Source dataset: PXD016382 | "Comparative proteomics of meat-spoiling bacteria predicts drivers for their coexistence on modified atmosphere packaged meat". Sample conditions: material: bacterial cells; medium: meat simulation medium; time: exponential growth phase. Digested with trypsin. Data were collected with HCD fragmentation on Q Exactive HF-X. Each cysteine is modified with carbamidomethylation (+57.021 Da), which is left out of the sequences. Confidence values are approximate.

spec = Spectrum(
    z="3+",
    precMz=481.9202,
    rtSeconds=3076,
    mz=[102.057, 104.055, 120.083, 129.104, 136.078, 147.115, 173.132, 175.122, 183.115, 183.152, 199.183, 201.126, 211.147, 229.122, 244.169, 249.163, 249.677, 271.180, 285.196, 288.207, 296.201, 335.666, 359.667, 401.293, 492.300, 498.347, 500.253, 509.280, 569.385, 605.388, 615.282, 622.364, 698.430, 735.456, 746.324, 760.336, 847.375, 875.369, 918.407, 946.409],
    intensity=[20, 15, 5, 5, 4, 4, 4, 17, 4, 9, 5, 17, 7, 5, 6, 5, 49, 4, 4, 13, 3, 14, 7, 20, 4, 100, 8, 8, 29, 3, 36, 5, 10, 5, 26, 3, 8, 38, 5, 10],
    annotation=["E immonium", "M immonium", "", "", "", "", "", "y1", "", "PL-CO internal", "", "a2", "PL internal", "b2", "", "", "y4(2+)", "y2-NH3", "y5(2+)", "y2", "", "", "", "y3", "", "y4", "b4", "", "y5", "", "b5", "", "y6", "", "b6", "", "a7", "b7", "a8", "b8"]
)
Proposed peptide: DLRDDMEAPLLR
Match confidence: high
Mods: none
Calculated monoisotopic mass: 1442.7188 Da
Mass error: +13.8 ppm
Explained intensity: 83%
Protein match: RNA helicase transcriptional accessory protein (tex, A0A1D2LP95)
Order taken from the database: D1-L2, R3-D4